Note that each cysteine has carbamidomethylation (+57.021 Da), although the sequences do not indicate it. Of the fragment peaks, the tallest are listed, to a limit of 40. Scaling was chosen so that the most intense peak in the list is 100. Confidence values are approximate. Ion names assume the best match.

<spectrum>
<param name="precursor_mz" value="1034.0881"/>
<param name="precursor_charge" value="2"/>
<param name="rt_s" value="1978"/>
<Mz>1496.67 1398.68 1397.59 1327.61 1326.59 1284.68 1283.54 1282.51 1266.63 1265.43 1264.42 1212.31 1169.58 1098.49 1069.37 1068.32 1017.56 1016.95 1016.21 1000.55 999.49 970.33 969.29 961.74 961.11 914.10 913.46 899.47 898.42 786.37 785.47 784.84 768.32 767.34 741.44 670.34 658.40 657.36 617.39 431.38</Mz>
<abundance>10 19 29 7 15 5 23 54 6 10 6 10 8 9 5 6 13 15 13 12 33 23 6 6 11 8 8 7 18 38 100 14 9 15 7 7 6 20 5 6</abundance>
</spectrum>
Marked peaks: [(617.39, "y5"), (785.47, "y7"), (898.42, "y8"), (999.49, "y9"), (1098.49, "y10"), (1326.59, "y12"), (1397.59, "y13"), (1496.67, "y14"), (913.46, "y17++"), (670.34, "b6"), (741.44, "b7"), (969.29, "b9"), (1169.58, "b11"), (1282.51, "b12"), (961.11, "b18++"), (767.34, "y7-H2O"), (786.37, "y7 13C"), (899.47, "y8 13C"), (1000.55, "y9 13C"), (1283.54, "b12 13C"), (1327.61, "y12 13C"), (1398.68, "y13 13C")]
Best hit: LKSELVANNVTLPAGEQRK (99%)
Mods: none
Molecular formula: C89H155N27O29
Mass error: +6.4 ppm
Organism: Homo sapiens
Precursor neutral mass: 2066.162 Da
Residues whose order the peaks leave open: L1-K2, S3-L5, P13-A14, G15-R18

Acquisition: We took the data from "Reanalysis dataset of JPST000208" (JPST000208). Sample origin: Homo sapiens. The sample: material: cultured cells; health: colorectal cancer; mixed cell lines: SW480 (non-metastatic) and SW620 (metastatic). The proteins underwent trypsin digestion. Spectra from LTQ Orbitrap Velos. Low-resolution MS/MS; allow 0.5 m/z on fragment masses.